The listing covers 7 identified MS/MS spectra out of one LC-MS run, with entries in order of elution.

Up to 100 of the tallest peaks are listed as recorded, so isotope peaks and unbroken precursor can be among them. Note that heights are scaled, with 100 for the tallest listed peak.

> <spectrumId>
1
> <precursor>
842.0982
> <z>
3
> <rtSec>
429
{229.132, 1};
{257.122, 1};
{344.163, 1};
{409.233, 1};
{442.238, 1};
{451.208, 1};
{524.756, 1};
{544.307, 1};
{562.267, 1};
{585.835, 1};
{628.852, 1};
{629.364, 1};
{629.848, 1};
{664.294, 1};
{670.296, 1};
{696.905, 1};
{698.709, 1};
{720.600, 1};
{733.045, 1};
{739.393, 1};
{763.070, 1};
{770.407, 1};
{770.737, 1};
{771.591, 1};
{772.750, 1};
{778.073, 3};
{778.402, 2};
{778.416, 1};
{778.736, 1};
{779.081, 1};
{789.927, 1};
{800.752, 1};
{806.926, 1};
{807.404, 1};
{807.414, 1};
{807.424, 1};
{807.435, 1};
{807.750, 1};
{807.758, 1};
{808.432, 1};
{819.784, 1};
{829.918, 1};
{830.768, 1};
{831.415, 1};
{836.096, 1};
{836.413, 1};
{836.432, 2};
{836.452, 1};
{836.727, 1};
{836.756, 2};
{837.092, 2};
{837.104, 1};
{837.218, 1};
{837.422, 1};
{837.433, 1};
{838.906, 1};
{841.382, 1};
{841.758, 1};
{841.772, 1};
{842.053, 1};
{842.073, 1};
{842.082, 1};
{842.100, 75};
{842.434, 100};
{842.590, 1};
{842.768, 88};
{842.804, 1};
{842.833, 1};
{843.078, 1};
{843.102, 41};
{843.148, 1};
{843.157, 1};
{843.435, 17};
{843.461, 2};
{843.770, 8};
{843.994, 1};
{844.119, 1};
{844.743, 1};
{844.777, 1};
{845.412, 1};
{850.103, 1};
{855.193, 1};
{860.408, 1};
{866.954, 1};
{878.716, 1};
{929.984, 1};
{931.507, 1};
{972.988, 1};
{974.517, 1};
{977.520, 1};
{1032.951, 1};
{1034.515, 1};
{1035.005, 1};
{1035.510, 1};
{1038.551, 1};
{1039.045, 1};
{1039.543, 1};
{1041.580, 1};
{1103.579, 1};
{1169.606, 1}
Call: SQLKSQGAQLKSYGQQKSQQQSS (firm, 99%)
Matched peaks: 524.756: y9++ | 544.307: b5 | 628.852: b12++ | 664.294: y6 | 836.096: precursor-H2O+++ | 836.413: precursor-NH3+++ | 836.432: precursor-H2O+++ 13C | 842.100: precursor+++ | 842.434: precursor+++ 13C | 842.768: precursor+++ 13C2 | 866.954: b16++ | 974.517: b18++ | 1034.515: y19++ | 1038.551: b19++ | 1039.045: b19++ 13C | 1039.543: b19++ 13C2 | 1041.580: b10

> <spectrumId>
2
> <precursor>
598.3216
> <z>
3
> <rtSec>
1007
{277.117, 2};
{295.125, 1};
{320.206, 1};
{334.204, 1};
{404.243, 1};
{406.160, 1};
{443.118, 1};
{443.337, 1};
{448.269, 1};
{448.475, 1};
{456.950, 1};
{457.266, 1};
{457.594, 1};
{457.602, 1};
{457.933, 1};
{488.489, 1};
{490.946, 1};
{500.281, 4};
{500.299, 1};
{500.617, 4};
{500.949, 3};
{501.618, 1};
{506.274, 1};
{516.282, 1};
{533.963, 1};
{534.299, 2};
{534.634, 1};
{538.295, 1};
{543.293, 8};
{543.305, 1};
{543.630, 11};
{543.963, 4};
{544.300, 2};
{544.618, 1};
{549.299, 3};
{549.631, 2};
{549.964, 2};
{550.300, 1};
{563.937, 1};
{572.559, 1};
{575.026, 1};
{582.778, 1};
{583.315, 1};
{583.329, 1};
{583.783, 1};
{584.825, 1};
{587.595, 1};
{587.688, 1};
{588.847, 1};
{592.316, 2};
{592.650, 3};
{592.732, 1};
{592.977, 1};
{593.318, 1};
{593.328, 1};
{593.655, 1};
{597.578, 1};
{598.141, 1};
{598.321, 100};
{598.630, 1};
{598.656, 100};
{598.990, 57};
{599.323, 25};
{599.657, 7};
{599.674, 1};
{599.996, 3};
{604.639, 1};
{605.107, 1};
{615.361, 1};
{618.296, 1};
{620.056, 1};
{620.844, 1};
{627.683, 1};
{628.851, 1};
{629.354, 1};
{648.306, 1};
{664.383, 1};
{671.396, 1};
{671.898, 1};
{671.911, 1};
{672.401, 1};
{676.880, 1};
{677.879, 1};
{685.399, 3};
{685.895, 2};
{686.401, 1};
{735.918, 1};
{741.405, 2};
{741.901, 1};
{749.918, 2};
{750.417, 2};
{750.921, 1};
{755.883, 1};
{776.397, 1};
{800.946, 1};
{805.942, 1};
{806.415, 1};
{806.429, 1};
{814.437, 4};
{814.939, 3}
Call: KRPRERFSQAIEEF (firm, 99%)
Matched peaks: 277.117: y2-H2O | 295.125: y2 | 334.204: b5++ | 406.160: y3-H2O | 584.825: b9-NH3++ | 592.316: precursor-H2O+++ | 592.650: precursor-NH3+++ | 593.328: b9++ | 598.321: precursor+++ | 598.656: precursor+++ 13C | 598.990: precursor+++ 13C2 | 599.323: precursor+++ 13C3 | 628.851: b10++ | 629.354: b10++ 13C | 676.880: b11-NH3++ | 685.399: b11++ | 685.895: b11++ 13C | 686.401: b11++ 13C2 | 741.405: b12-NH3++ | 741.901: b12-NH3++ 13C | 749.918: b12++ | 750.417: b12++ 13C | 750.921: b12++ 13C2 | 814.437: b13++ | 814.939: b13++ 13C

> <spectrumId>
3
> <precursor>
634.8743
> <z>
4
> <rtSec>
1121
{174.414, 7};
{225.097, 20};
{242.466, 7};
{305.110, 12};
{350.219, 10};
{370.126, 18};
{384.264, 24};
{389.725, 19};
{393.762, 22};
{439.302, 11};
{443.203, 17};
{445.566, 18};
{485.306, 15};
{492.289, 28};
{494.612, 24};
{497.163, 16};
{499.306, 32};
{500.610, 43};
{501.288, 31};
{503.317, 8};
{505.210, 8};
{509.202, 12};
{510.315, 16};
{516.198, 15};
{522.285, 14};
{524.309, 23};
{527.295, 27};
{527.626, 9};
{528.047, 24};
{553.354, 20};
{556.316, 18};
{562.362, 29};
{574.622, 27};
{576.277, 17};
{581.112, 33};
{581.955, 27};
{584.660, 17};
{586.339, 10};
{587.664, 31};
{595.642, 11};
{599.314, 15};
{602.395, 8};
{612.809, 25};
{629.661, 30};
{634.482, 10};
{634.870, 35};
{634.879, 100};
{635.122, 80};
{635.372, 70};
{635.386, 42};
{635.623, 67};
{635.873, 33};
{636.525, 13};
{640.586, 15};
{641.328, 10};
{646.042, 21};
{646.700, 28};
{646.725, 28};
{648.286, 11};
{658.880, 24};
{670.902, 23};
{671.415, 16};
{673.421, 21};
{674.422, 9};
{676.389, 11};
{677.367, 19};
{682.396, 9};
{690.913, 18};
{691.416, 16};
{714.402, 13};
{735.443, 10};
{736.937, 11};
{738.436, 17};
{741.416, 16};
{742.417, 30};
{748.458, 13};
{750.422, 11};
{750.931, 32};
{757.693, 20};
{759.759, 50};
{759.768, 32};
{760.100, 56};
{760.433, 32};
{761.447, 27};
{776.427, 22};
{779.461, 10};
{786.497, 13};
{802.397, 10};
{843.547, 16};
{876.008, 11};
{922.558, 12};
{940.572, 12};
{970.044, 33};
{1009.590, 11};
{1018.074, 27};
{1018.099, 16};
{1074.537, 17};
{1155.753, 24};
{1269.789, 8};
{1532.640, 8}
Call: TDKEKAEKLKQSLPPGLAVKDLK (good, 90%)
Matched peaks: 393.762: y7++ | 485.306: y4-H2O | 500.610: b13+++ | 503.317: y4 | 510.315: y10-H2O++ | 522.285: b9++ | 586.339: b10++ | 602.395: y5 | 634.870: precursor++++ | 635.122: precursor++++ 13C | 635.372: precursor++++ 13C2 | 635.623: precursor++++ 13C3 | 673.421: y6 | 674.422: y6 13C | 738.436: y14-H2O++ | 741.416: b13-H2O++ | 750.422: b13++ | 759.768: b21+++ | 760.100: b21+++ 13C | 760.433: b21+++ 13C2 | 786.497: y7 | 802.397: b7 | 922.558: y9-H2O | 940.572: y9

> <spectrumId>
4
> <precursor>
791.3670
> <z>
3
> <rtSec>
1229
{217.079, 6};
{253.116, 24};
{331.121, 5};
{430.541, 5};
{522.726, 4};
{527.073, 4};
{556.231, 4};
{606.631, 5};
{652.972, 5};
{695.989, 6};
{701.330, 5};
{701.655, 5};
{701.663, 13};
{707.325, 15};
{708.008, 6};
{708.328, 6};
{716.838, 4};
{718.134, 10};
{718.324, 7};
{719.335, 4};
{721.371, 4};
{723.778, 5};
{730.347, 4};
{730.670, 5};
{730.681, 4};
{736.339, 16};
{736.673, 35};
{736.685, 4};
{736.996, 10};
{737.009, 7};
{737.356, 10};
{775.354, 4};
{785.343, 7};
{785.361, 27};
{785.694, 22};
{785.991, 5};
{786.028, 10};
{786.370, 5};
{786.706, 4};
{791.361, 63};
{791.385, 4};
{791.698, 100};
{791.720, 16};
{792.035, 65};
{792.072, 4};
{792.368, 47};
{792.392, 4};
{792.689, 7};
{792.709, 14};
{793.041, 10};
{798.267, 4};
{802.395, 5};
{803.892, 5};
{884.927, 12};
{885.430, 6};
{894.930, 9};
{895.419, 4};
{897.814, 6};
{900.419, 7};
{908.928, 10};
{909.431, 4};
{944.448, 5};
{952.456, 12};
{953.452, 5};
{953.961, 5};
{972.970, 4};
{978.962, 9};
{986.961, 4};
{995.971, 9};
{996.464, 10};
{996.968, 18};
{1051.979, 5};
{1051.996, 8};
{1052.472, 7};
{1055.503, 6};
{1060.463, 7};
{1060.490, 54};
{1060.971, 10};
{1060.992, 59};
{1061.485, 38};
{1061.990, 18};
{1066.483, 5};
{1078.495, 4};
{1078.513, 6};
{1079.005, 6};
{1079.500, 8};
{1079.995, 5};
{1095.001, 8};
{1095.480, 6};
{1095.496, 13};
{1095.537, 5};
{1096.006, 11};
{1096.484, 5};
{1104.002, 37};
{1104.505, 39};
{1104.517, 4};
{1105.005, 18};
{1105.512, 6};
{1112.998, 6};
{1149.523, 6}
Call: SENSWSNFKSKHPSSISSESF (good, 90%)
Matched peaks: 217.079: b2 | 253.116: y2 | 331.121: b3 | 556.231: y5 | 716.838: b12++ | 785.361: precursor-H2O+++ | 785.694: precursor-H2O+++ 13C | 786.028: precursor-H2O+++ 13C2 | 791.361: precursor+++ | 791.698: precursor+++ 13C | 792.035: precursor+++ 13C2 | 792.368: precursor+++ 13C3 | 884.927: y16++ | 885.430: y16++ 13C | 900.419: b16-NH3++ | 908.928: b16++ | 909.431: b16++ 13C | 952.456: b17++ | 986.961: b18-H2O++ | 995.971: b18++ | 996.464: b18++ 13C | 996.968: b18++ 13C2 | 1051.979: b19-NH3++ | 1052.472: b19-NH3++ 13C | 1060.490: b19++ | 1060.992: b19++ 13C | 1061.485: b19++ 13C2 | 1061.990: b19++ 13C3 | 1078.513: y19++ | 1079.005: y19++ 13C | 1079.500: y19++ 13C2 | 1079.995: y19++ 13C3 | 1095.001: b20-H2O++ | 1095.496: b20-NH3++ | 1096.006: b20-NH3++ 13C | 1104.002: b20++ | 1104.505: b20++ 13C | 1105.005: b20++ 13C2 | 1105.512: b20++ 13C3

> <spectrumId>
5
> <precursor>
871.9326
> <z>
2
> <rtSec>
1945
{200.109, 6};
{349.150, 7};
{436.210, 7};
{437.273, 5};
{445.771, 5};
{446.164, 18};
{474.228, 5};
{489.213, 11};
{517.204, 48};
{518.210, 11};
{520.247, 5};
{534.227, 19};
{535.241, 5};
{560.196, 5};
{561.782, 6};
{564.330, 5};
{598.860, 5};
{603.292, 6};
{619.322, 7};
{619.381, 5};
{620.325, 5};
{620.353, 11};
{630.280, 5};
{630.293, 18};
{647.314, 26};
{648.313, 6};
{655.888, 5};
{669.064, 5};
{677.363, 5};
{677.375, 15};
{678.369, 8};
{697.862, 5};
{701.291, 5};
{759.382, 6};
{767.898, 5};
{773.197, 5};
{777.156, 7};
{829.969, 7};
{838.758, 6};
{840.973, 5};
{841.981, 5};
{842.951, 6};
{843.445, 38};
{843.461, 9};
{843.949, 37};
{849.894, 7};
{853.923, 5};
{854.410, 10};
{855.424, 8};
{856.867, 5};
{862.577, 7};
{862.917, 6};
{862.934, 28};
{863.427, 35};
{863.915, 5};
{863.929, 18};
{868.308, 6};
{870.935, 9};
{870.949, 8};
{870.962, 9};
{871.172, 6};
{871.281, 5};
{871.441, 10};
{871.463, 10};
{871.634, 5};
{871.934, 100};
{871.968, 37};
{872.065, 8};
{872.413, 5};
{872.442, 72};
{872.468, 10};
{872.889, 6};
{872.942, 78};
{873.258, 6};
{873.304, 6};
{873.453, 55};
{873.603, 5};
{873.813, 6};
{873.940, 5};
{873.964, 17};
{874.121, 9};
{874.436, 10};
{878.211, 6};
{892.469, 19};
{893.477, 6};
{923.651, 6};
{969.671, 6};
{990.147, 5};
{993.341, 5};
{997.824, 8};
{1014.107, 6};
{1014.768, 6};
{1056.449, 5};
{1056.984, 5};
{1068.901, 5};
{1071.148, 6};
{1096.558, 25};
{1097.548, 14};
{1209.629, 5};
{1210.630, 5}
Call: QGYNAIGFSQGGQFLR (good, 90%)
Matched peaks: 349.150: b3 | 446.164: b4-NH3 | 517.204: b5-NH3 | 518.210: b5-NH3 13C | 534.227: b5 | 619.322: a6 | 620.325: a6 13C | 620.353: y5 | 630.293: b6-NH3 | 647.314: b6 | 648.313: b6 13C | 677.375: y6 | 697.862: y13++ | 862.934: precursor-H2O++ | 863.427: precursor-NH3++ | 863.929: precursor-NH3++ 13C | 871.934: precursor++ | 874.436: y8-H2O | 892.469: y8 | 893.477: y8 13C | 1096.558: y10 | 1209.629: y11 | 1210.630: y11 13C

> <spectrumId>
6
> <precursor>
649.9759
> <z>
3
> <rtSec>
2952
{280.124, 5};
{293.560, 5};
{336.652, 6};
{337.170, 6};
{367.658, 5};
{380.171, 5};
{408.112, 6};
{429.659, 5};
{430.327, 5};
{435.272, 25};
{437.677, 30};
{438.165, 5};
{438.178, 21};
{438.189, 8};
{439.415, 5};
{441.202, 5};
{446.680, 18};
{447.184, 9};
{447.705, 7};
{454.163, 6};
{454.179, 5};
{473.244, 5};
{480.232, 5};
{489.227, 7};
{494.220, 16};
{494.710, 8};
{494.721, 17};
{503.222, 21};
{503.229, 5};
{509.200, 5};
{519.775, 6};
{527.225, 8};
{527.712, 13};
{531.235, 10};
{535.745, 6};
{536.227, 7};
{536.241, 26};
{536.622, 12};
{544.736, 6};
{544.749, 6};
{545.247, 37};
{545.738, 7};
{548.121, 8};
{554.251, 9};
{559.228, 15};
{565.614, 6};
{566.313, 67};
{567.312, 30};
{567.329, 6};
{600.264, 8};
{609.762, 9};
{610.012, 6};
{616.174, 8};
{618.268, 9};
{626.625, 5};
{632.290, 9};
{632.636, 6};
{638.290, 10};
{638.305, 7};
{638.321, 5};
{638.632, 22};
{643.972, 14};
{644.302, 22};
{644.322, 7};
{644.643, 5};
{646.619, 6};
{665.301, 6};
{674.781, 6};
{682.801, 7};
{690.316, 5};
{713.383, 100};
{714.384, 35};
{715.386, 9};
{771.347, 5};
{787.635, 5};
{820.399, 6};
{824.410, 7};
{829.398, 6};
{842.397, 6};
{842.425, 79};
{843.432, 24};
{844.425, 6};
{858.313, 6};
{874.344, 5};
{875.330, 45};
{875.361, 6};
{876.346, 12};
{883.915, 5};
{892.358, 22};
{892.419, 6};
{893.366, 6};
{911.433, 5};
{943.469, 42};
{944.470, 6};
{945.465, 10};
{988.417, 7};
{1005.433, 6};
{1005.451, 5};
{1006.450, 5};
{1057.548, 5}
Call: QYFHNSDLTEFMRLF (firm, 99%)
Matched peaks: 280.124: b4-NH3++ | 336.652: b5-H2O++ | 380.171: b6-H2O++ | 435.272: y3 | 437.677: b7-H2O++ | 438.165: b7-NH3++ | 438.178: b7-H2O++ 13C | 446.680: b7++ | 447.184: b7++ 13C | 494.220: b8-H2O++ | 494.710: b8-NH3++ | 494.721: b8-H2O++ 13C | 503.222: b8++ | 519.775: y8-H2O++ | 544.749: b9-H2O++ | 559.228: b4-NH3 | 566.313: y4 | 567.312: y4 13C | 609.762: b10-NH3++ | 618.268: b10++ | 643.972: precursor-H2O+++ | 644.302: precursor-NH3+++ | 682.801: b11-H2O++ | 713.383: y5 | 714.384: y5 13C | 715.386: y5 13C2 | 824.410: y6-H2O | 842.425: y6 | 843.432: y6 13C | 874.344: b7-H2O | 875.330: b7-NH3 | 892.358: b7 | 893.366: b7 13C | 943.469: y7 | 944.470: y7 13C | 988.417: b8-NH3 | 1005.451: b8 | 1006.450: b8 13C

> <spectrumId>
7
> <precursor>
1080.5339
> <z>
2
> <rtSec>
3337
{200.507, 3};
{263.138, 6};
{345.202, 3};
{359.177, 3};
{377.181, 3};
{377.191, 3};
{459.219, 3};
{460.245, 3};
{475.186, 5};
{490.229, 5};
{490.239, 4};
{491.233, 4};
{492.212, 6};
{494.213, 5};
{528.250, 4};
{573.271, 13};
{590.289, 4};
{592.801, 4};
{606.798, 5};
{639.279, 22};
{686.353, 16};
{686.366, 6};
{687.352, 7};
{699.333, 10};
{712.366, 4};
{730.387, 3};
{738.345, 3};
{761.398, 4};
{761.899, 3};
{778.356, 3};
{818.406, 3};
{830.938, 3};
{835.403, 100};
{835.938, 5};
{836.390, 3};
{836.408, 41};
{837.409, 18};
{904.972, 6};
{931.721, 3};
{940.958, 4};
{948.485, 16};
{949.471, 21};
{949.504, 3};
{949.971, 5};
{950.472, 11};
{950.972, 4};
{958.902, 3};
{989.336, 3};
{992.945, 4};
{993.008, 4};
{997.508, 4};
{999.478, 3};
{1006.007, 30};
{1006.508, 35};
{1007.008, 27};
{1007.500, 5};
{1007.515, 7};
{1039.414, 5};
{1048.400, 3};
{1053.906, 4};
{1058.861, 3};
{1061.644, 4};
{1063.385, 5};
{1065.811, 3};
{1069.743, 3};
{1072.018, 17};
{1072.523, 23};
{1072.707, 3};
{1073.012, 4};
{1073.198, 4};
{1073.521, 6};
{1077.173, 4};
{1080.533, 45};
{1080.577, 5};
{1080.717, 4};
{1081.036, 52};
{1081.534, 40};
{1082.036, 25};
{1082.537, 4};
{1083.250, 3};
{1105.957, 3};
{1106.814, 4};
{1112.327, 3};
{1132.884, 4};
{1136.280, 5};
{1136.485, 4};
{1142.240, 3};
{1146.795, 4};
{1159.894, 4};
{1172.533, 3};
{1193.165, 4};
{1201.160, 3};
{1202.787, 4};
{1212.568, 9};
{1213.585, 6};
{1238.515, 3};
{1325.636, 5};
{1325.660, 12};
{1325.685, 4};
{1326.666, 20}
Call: MGYPHISVNNVLPVFDNLM (firm, 99%)
Matched peaks: 263.138: y2 | 359.177: y3-H2O | 377.181: y3 | 475.186: y4-NH3 | 490.229: internal-FDNL | 492.212: y4 | 573.271: internal-PVFDN | 606.798: b11++ | 639.279: y5 | 686.353: internal-PVFDNL | 687.352: internal-PVFDNL 13C | 699.333: b6 | 738.345: y6 | 761.398: b14++ | 761.899: b14++ 13C | 835.403: y7 | 836.408: y7 13C | 837.409: y7 13C2 | 904.972: y16++ | 940.958: b17-NH3++ | 948.485: y8 | 949.471: b17++ | 949.971: b17++ 13C | 950.472: b17++ 13C2 | 950.972: b17++ 13C3 | 997.508: b18-NH3++ | 999.478: b9 | 1006.007: b18++ | 1006.508: b18++ 13C | 1007.008: b18++ 13C2 | 1007.515: b18++ 13C3 | 1072.018: precursor-NH3++ | 1072.523: precursor-NH3++ 13C | 1080.533: precursor++ | 1081.036: precursor++ 13C | 1081.534: precursor++ 13C2 | 1082.036: precursor++ 13C3 | 1212.568: b11 | 1325.660: b12

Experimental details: In terms of species, the sample is from Mus musculus. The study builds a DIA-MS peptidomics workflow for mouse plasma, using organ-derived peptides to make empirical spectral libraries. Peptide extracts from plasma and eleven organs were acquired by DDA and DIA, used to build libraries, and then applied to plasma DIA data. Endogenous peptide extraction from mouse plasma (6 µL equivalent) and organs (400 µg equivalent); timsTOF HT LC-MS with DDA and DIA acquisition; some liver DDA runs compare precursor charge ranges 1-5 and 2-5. Experimental condition: material: muscle; extract: endogenous peptide extract. Protease: none. Which instrument? timsTOF HT.